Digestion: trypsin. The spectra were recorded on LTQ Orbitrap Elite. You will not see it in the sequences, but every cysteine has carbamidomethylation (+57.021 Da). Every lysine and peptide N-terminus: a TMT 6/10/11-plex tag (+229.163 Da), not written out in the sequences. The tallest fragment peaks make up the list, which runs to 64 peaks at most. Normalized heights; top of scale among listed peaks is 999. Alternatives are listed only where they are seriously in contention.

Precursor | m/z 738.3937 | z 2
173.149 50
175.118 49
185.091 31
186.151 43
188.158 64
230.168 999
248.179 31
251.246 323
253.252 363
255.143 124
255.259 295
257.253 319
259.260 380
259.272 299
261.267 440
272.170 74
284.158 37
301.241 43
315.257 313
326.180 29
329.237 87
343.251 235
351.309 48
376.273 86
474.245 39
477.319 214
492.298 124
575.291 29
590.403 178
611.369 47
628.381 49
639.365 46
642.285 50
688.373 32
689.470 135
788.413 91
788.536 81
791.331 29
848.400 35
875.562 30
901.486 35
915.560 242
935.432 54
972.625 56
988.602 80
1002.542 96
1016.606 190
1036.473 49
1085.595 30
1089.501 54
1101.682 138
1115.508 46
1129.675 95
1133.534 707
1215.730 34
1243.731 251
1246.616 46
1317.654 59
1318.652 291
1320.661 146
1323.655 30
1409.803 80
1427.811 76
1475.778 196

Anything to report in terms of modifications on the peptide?
Modifications to report: none.

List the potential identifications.
1) LPTSCLTMAPR [very strong, 99%]

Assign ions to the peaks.
- y1+, 175.118
- y2+, 272.170
- y4+, 474.245
- y5+, 575.291
- y6+, 688.373
- y7+, 848.400
- y8+, 935.432
- y9+, 1036.473
- y10+, 1133.534
- b1+, 343.251
- b4+, 628.381
- b5+, 788.413
- b6+, 901.486
- b7+, 1002.542
- y2-NH3+, 255.143
- y3-NH3+, 326.180
- y10-H2O+, 1115.508
- a1+, 315.257
- parent+, 1475.778
- tag ion, 230.168

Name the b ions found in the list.
b1, b4, b5, b6 and b7.

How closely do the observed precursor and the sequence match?
The computed m/z is 738.3992; the error is therefore -7.5 ppm.

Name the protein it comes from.
Serine/threonine-protein kinase PLK (MGAL_10B040070, A0A8B6GCK2), residues 288 to 298.

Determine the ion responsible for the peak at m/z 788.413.
The ion at m/z 788.413 is b5+, corresponding to the first 5 residues (LPTSC), charge 1+.